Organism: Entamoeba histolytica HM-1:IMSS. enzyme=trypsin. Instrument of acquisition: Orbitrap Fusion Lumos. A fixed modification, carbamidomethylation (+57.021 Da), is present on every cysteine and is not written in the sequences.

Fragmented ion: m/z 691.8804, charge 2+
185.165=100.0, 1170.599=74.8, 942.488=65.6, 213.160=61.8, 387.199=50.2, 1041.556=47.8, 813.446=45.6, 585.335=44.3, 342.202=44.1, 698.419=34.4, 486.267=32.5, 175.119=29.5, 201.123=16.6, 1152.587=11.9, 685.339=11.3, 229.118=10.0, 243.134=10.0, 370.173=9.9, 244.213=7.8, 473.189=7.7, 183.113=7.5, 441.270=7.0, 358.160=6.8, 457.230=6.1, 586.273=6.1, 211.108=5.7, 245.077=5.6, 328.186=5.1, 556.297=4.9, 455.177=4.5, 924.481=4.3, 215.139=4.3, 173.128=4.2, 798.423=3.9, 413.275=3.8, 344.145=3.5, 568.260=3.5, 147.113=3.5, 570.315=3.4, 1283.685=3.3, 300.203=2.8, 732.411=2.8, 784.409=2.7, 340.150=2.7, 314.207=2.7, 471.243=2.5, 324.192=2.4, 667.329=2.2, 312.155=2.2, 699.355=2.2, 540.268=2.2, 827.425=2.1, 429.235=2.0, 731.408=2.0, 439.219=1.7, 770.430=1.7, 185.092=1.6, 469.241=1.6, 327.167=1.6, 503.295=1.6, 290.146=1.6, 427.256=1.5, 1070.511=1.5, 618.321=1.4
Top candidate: VIEVEDIVVPDR (0.99)
Modified residues: none
Bond coverage: 11 of 11
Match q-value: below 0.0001
Protein match: WH2 domain-containing protein (EHI_016130, C4MAN6)
Protein positions: 325-336
Measured neutral mass: 1381.746 Da
Order not shown by the fragments: none
Fragment matches:
175.119 y1
185.165 a2
201.123 int. EV-CO
211.108 int. EV-H2O
213.160 b2
215.139 int. IE-CO
229.118 int. EV
243.134 int. IE
245.077 int. ED
290.146 y2
312.155 int. VPD
314.207 a3
324.192 b3-H2O
328.186 int. DIV
340.150 int. EVE-H2O
342.202 b3
344.145 int. VED
358.160 int. EVE
370.173 y3-NH3
387.199 y3
413.275 a4
427.256 int. DIVV
441.270 b4
457.230 int. VEDI
469.241 y4-NH3
471.243 int. IEVE
473.189 int. EVED
486.267 y4
570.315 b5
585.335 y5
667.329 b6-H2O
685.339 b6
698.419 y6
770.430 a7
798.423 b7
813.446 y7
924.481 y8-H2O
942.488 y8
1041.556 y9
1152.587 y10-H2O
1170.599 y10
1283.685 y11